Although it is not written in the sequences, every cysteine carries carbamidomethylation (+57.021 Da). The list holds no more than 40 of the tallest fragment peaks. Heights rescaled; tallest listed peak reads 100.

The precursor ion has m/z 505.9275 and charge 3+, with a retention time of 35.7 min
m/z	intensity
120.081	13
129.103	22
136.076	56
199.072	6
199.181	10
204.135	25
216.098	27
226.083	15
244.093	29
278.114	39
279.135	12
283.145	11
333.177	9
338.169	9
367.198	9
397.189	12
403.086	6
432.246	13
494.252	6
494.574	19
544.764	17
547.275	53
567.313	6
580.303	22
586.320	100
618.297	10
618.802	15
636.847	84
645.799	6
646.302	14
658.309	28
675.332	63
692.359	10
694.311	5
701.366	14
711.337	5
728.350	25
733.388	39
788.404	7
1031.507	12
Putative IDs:
#1 NELKDQIQDVEGK (99%)
PTMs: none
Elemental formula: C63H106N18O25
Error: +2.0 ppm
Explained intensity: 50%
Source protein: Leucine-rich repeat flightless-interacting protein 1 (LRRFIP1, Q32MZ4)
Residues: 140-152
Organism: Homo sapiens
Interpreted peaks:
129.10 y1-H2O
204.14 y2
216.10 a2
226.08 b2-H2O
244.09 b2
333.18 y3
338.17 y6++
432.25 y4
547.28 y5
580.30 y10++
636.85 y11++
658.31 y6-NH3
675.33 y6
692.36 y12-H2O++
701.37 y12++
711.34 b6-NH3
1031.51 y9

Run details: Species sampled: Homo sapiens. Fragmented using HCD.